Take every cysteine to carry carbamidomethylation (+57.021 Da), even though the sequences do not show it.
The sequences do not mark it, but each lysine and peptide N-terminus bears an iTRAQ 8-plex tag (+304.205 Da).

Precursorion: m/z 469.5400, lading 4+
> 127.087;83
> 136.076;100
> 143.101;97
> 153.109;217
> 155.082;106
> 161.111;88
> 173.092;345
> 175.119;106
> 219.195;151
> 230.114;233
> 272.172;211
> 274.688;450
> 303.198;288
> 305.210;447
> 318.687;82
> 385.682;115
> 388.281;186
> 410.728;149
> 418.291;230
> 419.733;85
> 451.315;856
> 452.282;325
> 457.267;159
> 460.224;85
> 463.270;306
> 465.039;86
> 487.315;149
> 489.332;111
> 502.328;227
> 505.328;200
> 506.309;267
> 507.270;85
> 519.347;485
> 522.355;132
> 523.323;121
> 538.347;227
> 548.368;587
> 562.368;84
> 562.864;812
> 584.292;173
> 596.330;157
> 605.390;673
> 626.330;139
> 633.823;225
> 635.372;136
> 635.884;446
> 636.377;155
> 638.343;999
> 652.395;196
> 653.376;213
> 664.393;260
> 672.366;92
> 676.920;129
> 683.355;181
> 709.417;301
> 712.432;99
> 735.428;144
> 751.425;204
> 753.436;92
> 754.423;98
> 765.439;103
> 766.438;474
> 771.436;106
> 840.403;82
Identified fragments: 638.343: b3+; 451.315: y1+; 562.864: y5++; 605.390: y3+; 548.368: y2+; 519.347: y4++; 274.688: y2++; 305.210: tag ion; 635.884: b6++; 452.282: b1+; 303.198: y3++; 664.393: b7++; 751.425: b4+; 676.920: y7++; 155.082: internal GP; 712.432: y8++; 465.039: precursor-H2O++++; 127.087: internal GP-CO
Rank 1: FADLSKGPK (prob. 99%)
PTMs: only the fixed ones
Formula: C65[13C]21H143N20[15N]3O22
Theoretical neutral mass: 1874.1394 Da
Intensity explained: 49%
Taxon: Phaeodactylum tricornutum

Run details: The sample under study is from Phaeodactylum tricornutum. Sample conditions: material: cells. Protease for the digest: trypsin. MS used: LTQ Orbitrap Velos.